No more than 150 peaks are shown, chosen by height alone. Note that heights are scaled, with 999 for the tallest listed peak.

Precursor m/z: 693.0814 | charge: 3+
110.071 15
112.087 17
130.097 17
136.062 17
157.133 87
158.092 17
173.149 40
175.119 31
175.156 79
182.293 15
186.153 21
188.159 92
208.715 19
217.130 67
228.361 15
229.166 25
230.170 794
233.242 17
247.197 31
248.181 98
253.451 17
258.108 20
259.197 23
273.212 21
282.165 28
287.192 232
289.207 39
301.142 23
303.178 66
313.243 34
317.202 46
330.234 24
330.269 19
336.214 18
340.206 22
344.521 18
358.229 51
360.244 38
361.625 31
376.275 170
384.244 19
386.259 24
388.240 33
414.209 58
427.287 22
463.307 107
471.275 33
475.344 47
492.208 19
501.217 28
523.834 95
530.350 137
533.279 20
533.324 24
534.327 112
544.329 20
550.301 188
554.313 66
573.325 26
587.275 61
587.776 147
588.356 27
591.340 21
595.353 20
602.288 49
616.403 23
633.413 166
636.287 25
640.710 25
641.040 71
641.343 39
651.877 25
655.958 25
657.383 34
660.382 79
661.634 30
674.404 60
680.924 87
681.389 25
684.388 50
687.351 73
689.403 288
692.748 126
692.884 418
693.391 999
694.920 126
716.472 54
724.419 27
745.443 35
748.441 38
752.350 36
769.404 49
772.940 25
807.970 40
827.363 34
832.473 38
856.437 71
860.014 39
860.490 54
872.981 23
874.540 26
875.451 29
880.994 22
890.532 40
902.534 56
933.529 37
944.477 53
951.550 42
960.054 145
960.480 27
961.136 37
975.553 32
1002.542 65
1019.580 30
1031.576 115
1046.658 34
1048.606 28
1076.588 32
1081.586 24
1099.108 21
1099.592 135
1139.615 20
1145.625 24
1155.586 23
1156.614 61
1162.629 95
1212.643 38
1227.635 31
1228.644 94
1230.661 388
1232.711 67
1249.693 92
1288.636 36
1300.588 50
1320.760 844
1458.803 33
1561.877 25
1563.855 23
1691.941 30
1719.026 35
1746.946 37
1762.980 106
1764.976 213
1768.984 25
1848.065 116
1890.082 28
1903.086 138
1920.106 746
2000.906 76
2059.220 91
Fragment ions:
230.170 → intact tag
689.403 → y4
376.275 → y1
694.920 → b6++
1031.576 → b5
463.307 → y2
523.834 → y5++
902.534 → b4
716.472 → b2
807.970 → b8++
860.014 → y9++
1719.026 → y9
1046.658 → y5
588.356 → y6++
874.540 → a4
681.389 → y8++
Proposed peptide: [TMT6plex]-EK[TMT6plex]GEEK[TMT6plex]PESK[TMT6plex]
Probability correct: 0.90
Elemental formula: C80[13C]16H161N17[15N]4O28 | Calculated mass: 2076.2238 Da | Precursor error: -0.7 ppm | Share of listed intensity explained: 17% | Cleavages seen: 7 of 9 | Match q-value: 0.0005 | Protein match: Protein CASC3 (Casc3, Q8K3W3) | Protein positions: 127-136 | Taxon: Mus musculus | Measured neutral mass: 2076.222 Da

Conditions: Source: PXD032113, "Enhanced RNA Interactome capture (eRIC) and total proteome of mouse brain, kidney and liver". organism=Mus musculus. The sample: strain: C57BL/6J; genotype: wild type. Digest: trypsin. MS/MS acquired on Orbitrap Fusion Lumos.